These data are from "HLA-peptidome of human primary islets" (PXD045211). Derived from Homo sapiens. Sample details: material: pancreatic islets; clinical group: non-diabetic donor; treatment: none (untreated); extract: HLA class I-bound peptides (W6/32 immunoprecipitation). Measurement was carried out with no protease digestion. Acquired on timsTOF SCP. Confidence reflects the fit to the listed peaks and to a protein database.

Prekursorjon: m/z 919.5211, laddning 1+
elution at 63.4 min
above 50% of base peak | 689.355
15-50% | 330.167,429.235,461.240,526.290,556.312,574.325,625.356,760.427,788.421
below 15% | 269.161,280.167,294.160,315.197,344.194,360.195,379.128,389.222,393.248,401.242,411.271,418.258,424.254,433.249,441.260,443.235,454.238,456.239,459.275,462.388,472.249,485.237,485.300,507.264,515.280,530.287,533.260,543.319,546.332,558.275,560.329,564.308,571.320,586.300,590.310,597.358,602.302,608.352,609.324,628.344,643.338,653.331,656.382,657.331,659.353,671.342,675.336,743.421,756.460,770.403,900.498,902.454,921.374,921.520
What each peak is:
330.167,TLD internal
360.195,b3
429.235,VTLD internal
433.249,a4
443.235,b4-H2O
459.275,y4
461.240,b4
526.290,PVTLD internal
546.332,a5
556.312,b5-H2O
560.329,y5
574.325,b5
625.356,PVTLDV internal
671.342,b6-H2O
689.355,b6
756.460,y7
760.427,a7
770.403,b7-H2O
788.421,b7
Candidates, best first:
* YPVTLDVL (99%)
Mass error: +8.3 ppm
Share of listed intensity explained: 60%
Bonds covered: 6 of 7
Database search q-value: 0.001
Residues whose order the peaks leave open: P2-V3